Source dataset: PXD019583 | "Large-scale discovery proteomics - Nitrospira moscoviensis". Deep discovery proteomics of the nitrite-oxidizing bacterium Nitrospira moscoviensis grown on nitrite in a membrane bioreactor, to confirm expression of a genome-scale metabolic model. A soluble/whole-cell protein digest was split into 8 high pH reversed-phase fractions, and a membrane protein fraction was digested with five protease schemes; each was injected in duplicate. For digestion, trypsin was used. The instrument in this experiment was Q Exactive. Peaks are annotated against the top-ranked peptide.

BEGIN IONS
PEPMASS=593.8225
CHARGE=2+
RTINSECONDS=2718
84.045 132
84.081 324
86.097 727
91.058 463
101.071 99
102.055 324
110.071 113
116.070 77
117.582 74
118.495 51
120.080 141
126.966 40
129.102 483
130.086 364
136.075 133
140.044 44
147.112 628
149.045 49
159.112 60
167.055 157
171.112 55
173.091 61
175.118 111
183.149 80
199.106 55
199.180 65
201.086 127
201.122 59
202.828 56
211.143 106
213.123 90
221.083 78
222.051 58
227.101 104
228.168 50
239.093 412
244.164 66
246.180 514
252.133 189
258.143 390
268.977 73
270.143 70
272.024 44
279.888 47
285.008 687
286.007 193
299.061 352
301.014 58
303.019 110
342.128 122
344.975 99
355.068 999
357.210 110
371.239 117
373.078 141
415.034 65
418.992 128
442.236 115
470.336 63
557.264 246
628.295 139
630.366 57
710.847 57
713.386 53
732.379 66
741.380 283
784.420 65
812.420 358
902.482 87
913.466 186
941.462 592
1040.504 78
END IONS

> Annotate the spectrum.
86.097 [L/I immonium] | 147.112 [y(1)] | 941.462 [b(9)] | 246.180 [y(2)] | 129.102 [y(1)-H2O] | 130.086 [y(1)-NH3] | 812.420 [b(8)] | 84.081 [K-NH3 immonium] | 102.055 [E immonium] | 741.380 [b(7)] | 557.264 [b(5)] | 913.466 [a(9)] | 628.295 [b(6)] | 84.045 [E-H2O immonium] | 442.236 [b(4)] | 357.210 [y(3)-H2O] | 784.420 [a(8)] | 630.366 [y(6)] | 713.386 [a(7)] | 228.168 [y(2)-H2O]

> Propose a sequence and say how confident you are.
GRLDDALAEVK
Confidence: secure

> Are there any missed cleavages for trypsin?
Yes, 1; the enzyme did not cut after R2.

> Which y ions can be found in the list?
y1, y2 and y6.